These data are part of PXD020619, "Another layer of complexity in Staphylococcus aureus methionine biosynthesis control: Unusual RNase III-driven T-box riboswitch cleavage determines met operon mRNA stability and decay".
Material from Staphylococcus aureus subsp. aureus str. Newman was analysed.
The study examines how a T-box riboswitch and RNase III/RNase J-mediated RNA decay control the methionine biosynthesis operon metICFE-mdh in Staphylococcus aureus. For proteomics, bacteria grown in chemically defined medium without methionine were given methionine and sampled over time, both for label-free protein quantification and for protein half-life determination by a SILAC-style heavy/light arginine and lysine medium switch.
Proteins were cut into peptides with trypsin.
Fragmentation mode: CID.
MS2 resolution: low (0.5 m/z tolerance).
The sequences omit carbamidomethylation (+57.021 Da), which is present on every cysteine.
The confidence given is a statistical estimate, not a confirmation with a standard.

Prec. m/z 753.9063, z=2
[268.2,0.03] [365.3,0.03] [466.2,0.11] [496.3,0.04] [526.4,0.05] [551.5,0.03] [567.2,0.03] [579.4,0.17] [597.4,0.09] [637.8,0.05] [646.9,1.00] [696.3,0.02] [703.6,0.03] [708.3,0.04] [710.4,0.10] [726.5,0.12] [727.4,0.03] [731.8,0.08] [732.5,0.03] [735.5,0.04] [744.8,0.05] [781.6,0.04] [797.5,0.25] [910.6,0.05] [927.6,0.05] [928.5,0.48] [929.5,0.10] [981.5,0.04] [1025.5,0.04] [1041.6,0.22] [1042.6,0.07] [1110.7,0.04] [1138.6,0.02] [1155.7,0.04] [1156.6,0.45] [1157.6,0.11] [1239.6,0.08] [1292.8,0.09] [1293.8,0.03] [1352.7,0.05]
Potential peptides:
1. TLK[Label:13C(6)15N(2)]DIMAEAEELK[Label:13C(6)15N(2)]: 99%
Modified residues: a heavy SILAC label on K3 and a heavy SILAC label on K13; Molecular formula: C52[13C]12H111N11[15N]4O23S; Calculated mass: 1505.7982 Da; Explained intensity: 88%; Backbone bonds with an ion: 12 of 12; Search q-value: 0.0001; Protein's organism: Staphylococcus aureus; Order taken from the database: none
Fragment matches:
y2	268.2
b4	466.2
y4	526.4
a5	551.5
b5	579.4
y5	597.4
y11²⁺	646.9
y12²⁺	703.6
b6	710.4
y6	726.5
y6 13C	727.4
b7	781.6
y7	797.5
b8	910.6
y8	928.5
y8 13C	929.5
b9	981.5
y9	1041.6
y9 13C	1042.6
b10	1110.7
y10-H2O	1138.6
y10	1156.6
y10 13C	1157.6
b11	1239.6
y11	1292.8
y11 13C	1293.8
b12	1352.7